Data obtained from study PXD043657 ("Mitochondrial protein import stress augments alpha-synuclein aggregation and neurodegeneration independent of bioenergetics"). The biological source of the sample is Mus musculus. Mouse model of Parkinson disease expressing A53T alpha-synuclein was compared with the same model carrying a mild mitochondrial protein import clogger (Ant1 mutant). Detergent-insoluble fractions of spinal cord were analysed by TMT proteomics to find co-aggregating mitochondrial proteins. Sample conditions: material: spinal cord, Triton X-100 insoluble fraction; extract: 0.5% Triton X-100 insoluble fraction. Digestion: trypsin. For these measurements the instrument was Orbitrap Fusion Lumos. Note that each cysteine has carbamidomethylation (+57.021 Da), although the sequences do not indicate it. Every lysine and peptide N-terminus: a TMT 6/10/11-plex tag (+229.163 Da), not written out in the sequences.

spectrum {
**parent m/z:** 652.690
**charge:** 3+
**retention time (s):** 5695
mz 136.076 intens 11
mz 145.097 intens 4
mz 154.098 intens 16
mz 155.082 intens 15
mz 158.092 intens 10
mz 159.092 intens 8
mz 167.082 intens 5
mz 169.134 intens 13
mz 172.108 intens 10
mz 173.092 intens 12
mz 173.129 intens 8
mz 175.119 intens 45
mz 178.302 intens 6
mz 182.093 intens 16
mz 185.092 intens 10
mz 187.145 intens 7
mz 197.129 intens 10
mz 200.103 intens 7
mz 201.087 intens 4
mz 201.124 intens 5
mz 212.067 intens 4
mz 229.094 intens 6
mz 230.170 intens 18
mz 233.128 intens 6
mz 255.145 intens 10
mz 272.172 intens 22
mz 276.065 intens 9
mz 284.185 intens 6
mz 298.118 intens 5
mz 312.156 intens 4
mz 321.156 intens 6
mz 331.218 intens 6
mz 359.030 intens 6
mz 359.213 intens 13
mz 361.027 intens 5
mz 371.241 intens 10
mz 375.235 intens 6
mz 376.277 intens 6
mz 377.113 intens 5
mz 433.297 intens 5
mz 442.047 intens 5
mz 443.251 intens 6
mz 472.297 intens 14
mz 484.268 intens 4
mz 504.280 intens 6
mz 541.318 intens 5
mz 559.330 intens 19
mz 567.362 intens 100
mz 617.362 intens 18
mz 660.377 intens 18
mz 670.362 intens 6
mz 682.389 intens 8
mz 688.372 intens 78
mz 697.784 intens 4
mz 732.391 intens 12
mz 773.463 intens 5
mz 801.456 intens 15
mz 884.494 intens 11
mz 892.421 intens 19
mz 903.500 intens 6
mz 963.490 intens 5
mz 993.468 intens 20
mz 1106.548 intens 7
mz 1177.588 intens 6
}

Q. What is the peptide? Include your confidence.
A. ELSEITTAEADPVVPR
Conf.: near certain, 99%

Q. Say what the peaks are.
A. 175.12 y1, 272.17 y2, 371.24 y3, 567.36 y5, 284.19 y5 2+, 682.39 y6, 359.21 b1, 472.30 b2, 559.33 b3, 688.37 b4, 801.46 b5, 158.09 y1-NH3, 255.15 y2-NH3, 541.32 b3-H2O, 670.36 b4-H2O, 884.49 b6-H2O, 331.22 a1, 660.38 a4, 773.46 a5, 145.10 internal TA-CO, 155.08 internal TA-H2O, 169.13 internal PV-CO, 173.09 internal TA, 173.13 internal LS-CO, 197.13 internal PV, 201.09 internal AE, 201.12 internal LS, 312.16 internal DPV, 443.25 internal LSEI, 230.17 intact tag